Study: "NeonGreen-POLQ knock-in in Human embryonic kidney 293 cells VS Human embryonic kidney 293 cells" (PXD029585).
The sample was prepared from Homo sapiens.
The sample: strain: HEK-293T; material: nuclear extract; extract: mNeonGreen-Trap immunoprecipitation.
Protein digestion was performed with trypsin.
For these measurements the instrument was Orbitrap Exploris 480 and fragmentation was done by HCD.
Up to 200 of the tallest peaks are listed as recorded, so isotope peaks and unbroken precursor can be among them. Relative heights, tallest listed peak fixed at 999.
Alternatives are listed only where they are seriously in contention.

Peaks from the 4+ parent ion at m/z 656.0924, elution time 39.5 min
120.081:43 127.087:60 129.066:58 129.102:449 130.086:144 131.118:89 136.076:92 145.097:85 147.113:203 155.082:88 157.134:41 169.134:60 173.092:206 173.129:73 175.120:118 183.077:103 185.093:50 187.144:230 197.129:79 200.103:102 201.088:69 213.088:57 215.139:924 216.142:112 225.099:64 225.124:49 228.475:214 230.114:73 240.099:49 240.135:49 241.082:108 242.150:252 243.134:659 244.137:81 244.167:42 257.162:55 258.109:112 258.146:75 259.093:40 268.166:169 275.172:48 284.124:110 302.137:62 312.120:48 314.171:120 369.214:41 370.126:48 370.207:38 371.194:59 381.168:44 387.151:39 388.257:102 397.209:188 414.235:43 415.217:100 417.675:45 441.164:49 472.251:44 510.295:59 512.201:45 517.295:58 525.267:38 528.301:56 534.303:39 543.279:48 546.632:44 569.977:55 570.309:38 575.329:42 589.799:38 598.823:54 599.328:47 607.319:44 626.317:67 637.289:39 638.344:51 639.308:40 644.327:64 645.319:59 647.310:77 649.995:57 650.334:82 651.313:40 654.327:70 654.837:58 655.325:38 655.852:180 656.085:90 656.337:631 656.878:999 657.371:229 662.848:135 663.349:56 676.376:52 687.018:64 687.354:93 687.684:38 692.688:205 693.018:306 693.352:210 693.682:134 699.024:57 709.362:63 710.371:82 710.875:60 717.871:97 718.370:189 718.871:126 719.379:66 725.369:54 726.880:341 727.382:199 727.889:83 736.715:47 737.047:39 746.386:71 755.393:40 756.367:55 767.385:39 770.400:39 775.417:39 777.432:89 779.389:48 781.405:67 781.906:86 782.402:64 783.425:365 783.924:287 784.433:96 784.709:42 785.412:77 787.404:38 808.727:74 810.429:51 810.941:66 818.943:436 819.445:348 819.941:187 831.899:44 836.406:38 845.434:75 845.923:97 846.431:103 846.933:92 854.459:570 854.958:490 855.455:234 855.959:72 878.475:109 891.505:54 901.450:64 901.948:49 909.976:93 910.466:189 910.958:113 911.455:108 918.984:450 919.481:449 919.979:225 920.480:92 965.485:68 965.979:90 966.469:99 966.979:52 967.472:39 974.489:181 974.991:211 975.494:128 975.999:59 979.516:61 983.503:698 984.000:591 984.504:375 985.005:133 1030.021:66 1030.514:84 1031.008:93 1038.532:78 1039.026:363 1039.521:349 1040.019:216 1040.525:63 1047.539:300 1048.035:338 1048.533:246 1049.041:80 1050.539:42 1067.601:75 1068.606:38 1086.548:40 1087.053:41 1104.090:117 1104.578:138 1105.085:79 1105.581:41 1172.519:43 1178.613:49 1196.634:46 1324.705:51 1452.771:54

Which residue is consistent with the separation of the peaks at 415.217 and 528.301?
Difference 113.084, in line with leucine or isoleucine (L/I) (residue mass 113.084).

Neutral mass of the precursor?
2620.340 Da, i.e. (m/z − 1.00728) × 4.

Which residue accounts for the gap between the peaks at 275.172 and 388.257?
The peaks are 113.085 apart, matching leucine or isoleucine (L/I) with residue mass 113.084.

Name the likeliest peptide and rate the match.
#1 LEATLQEEAAIQQEHREKELQK (secure, 99%)

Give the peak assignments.
y1-H2O (129.102) | y1-NH3 (130.086) | int(AT-CO) (145.097) | y1 (147.113) | int(AT-H2O) (155.082) | int(AT) (173.092) | int(EA-H2O) (183.077) | int(EA) (201.088) | a2 (215.139) | a2 M+1 (216.142) | b2-H2O (225.124) | int(QE-CO) (230.114) | int(QE-H2O) (240.099) | int(EE-H2O) (241.082) | int(LQ) (242.150) | b2 (243.134) | b2 M+1 (244.137) | y2-H2O (257.162) | int(QE) (258.109) | y2-NH3 (258.146) | int(EE) (259.093) | y2 (275.172) | int(EAT-H2O) (284.124) | int(EAT) (302.137) | b3 (314.171) | int(IQQ) (370.207) | int(LQE) (371.194) | int(QEE) (387.151) | y3 (388.257) | b4-H2O (397.209) | int(ATLQ) (414.235) | b4 (415.217) | b5-H2O (510.295) | y4 (517.295) | b5 (528.301) | y8++ (534.303) | y14+++ (569.977) | y14+++ M+1 (570.309) | y9++ (598.823) | y9++ M+1 (599.328) | b6-H2O (638.344) | y10-NH3++ (654.327) | y10++ (662.848) | y10++ M+1 (663.349) | y11-H2O++ (717.871) | y11-NH3++ (718.370) | y11-NH3++ M+1 (718.871) | y11-NH3++ M+2 (719.379) | y11++ (726.880) | y11++ M+1 (727.382) | y11++ M+2 (727.889) | b7-H2O (767.385) | y12++ (783.425) | y12++ M+1 (783.924) | b7 (785.412) | y13-NH3++ (810.429) | y13++ (818.943) | y13++ M+1 (819.445) | y13++ M+2 (819.941) | y14++ (854.459) | y14++ M+1 (854.958) | y14++ M+2 (855.455) | y14++ M+3 (855.959) | y15-H2O++ (909.976) | y15-NH3++ (910.466) | y15++ (918.984) | y15++ M+1 (919.481) | y15++ M+2 (919.979) | y15++ M+3 (920.480) | y16-H2O++ (974.489) | y16-H2O++ M+1 (974.991) | y16-H2O++ M+2 (975.494) | y16-H2O++ M+3 (975.999) | y16++ (983.503) | y16++ M+1 (984.000) | y16++ M+2 (984.504) | y16++ M+3 (985.005) | y17-H2O++ (1038.532) | y17-NH3++ (1039.026) | y17-NH3++ M+1 (1039.521) | y17-NH3++ M+2 (1040.019) | y17-NH3++ M+3 (1040.525) | y17++ (1047.539) | y17++ M+1 (1048.035) | y17++ M+2 (1048.533) | y17++ M+3 (1049.041) | y8 (1067.601) | y8 M+1 (1068.606) | y18++ (1104.090) | y9-H2O (1178.613) | y9 (1196.634) | y10 (1324.705) | y11 (1452.771)

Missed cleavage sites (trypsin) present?
The missed-cleavage count is 2, with no cut after R16 and K18.

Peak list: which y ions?
y1, y2, y3, y4, y8, y9, y10, y11, y12, y13, y14, y15, y16, y17 and y18.

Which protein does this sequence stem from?
Mitochondrial proton/calcium exchanger protein (LETM1, O95202), residues 466 to 487.